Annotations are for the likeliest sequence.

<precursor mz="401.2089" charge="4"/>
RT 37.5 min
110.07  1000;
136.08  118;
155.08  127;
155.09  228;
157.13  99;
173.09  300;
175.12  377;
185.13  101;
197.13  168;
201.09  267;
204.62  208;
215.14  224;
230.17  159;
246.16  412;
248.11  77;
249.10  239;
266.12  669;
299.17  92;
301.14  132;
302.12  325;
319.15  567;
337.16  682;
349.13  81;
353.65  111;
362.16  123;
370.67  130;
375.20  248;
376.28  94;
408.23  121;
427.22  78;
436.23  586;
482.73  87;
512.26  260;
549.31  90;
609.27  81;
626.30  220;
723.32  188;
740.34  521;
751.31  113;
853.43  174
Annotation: 110.07: immonium H, 157.13: internal-LA-CO, 173.09: internal-AE-CO, 175.12: y1, 185.13: internal-LA, 201.09: internal-AE, 246.16: y2, 248.11: b2-H2O, 249.10: b2-NH3, 266.12: b2, 299.17: internal-QAV, 319.15: b3-H2O, 337.16: b3, 362.16: y6-NH3++, 370.67: y6++, 375.20: y3, 408.23: a4, 427.22: y7++, 436.23: b4, 482.73: y8-H2O++, 512.26: y4, 549.31: b5, 609.27: y5-NH3, 626.30: y5, 723.32: y6-NH3, 740.34: y6, 853.43: y7
What it could be:
1) HQAVLAEINNHEAR, firm, 99%
Backbone bonds with an ion: 11 of 13; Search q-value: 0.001; Protein: Spectrin alpha chain (alpha-Spec, P13395); Location: 829-842; Protein's organism: Drosophila melanogaster; Observed mass: 1600.806 Da

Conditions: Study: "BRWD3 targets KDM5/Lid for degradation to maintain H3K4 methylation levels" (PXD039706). Material from Drosophila melanogaster was analysed. Sample details: material: embryos; time: 18-24 h after egg laying; extract: anti-HA immunoprecipitation; mixed conditions: BRWD3-HA IP and Oregon-R control IP, 3 replicates each. Enzyme: trypsin. The peptide ions were fragmented by HCD; the mass spectrometer was Orbitrap Fusion.